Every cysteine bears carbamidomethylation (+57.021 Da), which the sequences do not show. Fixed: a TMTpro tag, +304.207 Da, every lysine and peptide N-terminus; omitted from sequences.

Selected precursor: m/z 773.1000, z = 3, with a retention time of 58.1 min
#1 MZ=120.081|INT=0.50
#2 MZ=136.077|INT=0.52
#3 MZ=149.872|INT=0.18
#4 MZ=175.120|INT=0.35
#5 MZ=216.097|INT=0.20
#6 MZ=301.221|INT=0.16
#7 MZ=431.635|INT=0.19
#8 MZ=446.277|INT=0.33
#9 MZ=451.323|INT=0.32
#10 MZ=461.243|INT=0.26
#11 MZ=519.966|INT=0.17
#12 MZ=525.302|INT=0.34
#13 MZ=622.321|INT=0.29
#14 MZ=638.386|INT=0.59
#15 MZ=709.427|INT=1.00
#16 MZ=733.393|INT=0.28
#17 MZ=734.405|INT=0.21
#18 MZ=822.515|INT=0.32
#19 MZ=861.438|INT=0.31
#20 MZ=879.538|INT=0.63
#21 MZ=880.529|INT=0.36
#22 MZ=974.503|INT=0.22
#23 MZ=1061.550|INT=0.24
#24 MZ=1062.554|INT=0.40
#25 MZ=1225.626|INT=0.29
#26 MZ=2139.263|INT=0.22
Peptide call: GYLALGLTYSLQATDASLR (near certain)
Calculated mass: 2316.2650 Da
Intensity explained: 55%
Source protein: Tetratricopeptide repeat protein 7B (Ttc7b, E9Q6P5)
Species: Mus musculus
Neutral mass: 2316.278 Da
Annotated peaks: b4 = 709.43; b6 = 879.54; b3 = 638.39; immonium Y = 136.08; y1 = 175.12; b2 = 525.30; y4 = 446.28; b5 = 822.52; y8 = 861.44; y7 = 733.39; y10 = 1061.55

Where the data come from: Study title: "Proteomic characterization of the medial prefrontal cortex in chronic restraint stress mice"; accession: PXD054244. This sample is of Mus musculus origin. Digestion was done with trypsin. These spectra were measured on Orbitrap Fusion Lumos.